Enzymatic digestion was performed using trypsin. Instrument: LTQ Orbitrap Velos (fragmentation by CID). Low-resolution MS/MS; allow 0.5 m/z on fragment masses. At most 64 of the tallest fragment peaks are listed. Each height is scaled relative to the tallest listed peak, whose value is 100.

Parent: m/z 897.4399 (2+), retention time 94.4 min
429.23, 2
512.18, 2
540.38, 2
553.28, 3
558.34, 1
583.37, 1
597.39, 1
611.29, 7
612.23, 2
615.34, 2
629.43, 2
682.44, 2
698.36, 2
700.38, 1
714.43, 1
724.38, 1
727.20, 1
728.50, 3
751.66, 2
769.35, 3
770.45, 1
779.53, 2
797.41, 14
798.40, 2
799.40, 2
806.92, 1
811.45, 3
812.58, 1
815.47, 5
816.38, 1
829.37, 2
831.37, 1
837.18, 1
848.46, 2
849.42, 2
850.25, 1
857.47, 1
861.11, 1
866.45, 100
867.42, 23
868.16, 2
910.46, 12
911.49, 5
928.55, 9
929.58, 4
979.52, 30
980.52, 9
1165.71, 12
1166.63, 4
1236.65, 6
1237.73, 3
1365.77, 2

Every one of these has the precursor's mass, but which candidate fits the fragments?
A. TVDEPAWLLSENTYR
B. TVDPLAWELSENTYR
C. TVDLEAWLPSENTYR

C
Matches among the b and y ions: 5 for A, 5 for B and 15 for C.

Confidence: very high, 99%
Fragment matches: 553.28 [y4]; 769.35 [y6]; 866.45 [y7]; 979.52 [y8]; 1165.71 [y9]; 1236.65 [y10]; 815.47 [b7]; 928.55 [b8]; 849.42 [y7-NH3]; 540.38 [b5-H2O]; 611.29 [b6-H2O]; 910.46 [b8-H2O]; 797.41 [b7-H2O or y13++]; 612.23 [b6-H2O M+1]; 770.45 [y6 M+1]; 816.38 [b7 M+1]; 867.42 [y7 M+1]; 911.49 [b8-H2O M+1]; 929.58 [b8 M+1]; 980.52 [y8 M+1]; 1166.63 [y9 M+1]; 1237.73 [y10 M+1]